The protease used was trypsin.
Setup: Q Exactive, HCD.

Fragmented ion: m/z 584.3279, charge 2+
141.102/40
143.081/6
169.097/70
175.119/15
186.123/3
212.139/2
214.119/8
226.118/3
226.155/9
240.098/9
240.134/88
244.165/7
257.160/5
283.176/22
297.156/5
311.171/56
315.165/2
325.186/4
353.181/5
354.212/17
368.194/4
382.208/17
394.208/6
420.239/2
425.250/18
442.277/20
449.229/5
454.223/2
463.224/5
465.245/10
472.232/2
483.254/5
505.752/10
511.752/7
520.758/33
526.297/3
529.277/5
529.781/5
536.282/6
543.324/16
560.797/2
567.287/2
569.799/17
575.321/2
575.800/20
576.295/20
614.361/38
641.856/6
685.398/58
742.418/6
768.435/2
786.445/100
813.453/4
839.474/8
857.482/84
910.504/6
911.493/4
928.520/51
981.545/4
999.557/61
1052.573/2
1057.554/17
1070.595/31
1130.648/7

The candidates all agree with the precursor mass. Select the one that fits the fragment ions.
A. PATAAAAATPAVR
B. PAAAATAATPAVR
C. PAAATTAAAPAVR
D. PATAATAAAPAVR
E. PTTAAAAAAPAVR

Answer: B, PAAAATAATPAVR. Series b and y, matched ions: 9 for A, 15 for B, 9 for C, 5 for D and 3 for E.

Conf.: firm
Matched peaks: 141.102 (a2), 143.081 (int AA), 169.097 (b2), 175.119 (y1), 212.139 (a3), 214.119 (int AAA), 240.134 (b3), 257.160 (y2-NH3), 283.176 (a4), 311.171 (b4), 315.165 (int AAAT), 354.212 (a5), 382.208 (b5), 420.239 (y9-H2O++), 425.250 (y4-NH3), 442.277 (y4), 465.245 (b6-H2O), 483.254 (b6), 526.297 (y5-NH3), 536.282 (b7-H2O), 543.324 (y5), 575.321 (precursor-H2O++), 614.361 (y6), 685.398 (y7), 768.435 (y8-H2O), 786.445 (y8), 839.474 (y9-H2O), 857.482 (y9), 910.504 (y10-H2O), 911.493 (y10-NH3), 928.520 (y10), 981.545 (y11-H2O), 999.557 (y11), 1070.595 (y12)